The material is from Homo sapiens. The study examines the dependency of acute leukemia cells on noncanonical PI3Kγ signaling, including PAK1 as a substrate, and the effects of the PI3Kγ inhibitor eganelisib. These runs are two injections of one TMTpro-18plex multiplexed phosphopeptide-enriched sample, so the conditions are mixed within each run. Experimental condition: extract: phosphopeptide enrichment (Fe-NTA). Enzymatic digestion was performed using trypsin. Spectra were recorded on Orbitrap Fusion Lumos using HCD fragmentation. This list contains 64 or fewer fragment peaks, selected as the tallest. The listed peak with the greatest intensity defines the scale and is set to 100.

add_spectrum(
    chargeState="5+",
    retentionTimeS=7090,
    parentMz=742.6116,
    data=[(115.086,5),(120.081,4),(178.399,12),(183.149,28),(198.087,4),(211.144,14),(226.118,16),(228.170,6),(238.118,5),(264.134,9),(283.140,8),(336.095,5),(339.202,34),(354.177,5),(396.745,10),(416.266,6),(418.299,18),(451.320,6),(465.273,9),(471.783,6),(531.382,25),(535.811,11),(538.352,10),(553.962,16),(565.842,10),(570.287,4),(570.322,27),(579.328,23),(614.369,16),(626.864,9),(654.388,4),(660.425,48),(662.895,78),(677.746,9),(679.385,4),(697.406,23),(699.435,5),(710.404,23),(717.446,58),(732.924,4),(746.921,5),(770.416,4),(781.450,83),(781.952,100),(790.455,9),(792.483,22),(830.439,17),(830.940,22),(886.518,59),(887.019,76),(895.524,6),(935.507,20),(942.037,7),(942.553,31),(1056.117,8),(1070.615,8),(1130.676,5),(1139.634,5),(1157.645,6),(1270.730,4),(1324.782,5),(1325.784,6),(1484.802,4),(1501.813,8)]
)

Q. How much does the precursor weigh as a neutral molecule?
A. Computed: 3708.022 Da. Method: (m/z − 1.00728) × 5.

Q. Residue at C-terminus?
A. It is arginine (R).

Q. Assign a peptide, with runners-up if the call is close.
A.
- (+304.21)-ILEGPQQSLSGSPLQPIPAS(+79.97)PPPQIPPGLRPR - 99%

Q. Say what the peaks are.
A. int(PL-CO) (183.149); int(PL) (211.144); int(PQ) (226.118); int(GPQ) (283.140); int(PAS(+79.97)) (336.095); int(PLQ) (339.202); int(PQQ) (354.177); y7²⁺ (396.745); b1 (418.299); b2 (531.382); y15³⁺ (553.962); y10²⁺ (565.842); y11²⁺ (614.369); y12-NH3²⁺ (654.388); b3 (660.425); y12²⁺ (662.895); y13-H3PO4²⁺ (697.406); b4-H2O (699.435); b4 (717.446); y14-H3PO4²⁺ (732.924); y15-H3PO4²⁺ (781.450); y15-H3PO4²⁺ 13C (781.952); y7 (792.483); y15²⁺ (830.439); y15²⁺ 13C (830.940); y17-H3PO4²⁺ (886.518); y17-H3PO4²⁺ 13C (887.019); y17²⁺ (935.507); b6 (942.553); b7 (1070.615); y10 (1130.676); b8-H2O (1139.634); b8 (1157.645); b9 (1270.730); y12 (1324.782); y12 13C (1325.784); b12-NH3 (1484.802); b12 (1501.813)